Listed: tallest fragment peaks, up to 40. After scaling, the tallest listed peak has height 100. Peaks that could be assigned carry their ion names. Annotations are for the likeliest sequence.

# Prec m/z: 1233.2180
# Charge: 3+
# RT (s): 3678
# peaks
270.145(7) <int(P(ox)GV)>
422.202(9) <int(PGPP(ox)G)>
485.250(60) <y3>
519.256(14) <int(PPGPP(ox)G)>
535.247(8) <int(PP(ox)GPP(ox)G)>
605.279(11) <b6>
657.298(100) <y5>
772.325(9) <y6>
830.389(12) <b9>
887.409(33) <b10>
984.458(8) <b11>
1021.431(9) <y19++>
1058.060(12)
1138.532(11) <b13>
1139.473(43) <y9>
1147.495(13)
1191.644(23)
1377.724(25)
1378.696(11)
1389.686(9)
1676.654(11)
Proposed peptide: GPQGHQGPAGPPGPPGPP(ox)GPP(ox)GVSGGGYDFGYDGDFYR
Estimated confidence: 20%
Could also be: GPQGHQGPAGPPGPP(ox)GPPGPP(ox)GVSGGGYDFGYDGDFYR, probability 10%; something unlisted, probability 70%
The site of the modification is ambiguous.
Neutral mass: 3696.632 Da

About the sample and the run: The sample analysed here came from Homo sapiens. Enzyme used for proteolysis: trypsin. Spectra were acquired on LTQ Orbitrap Velos.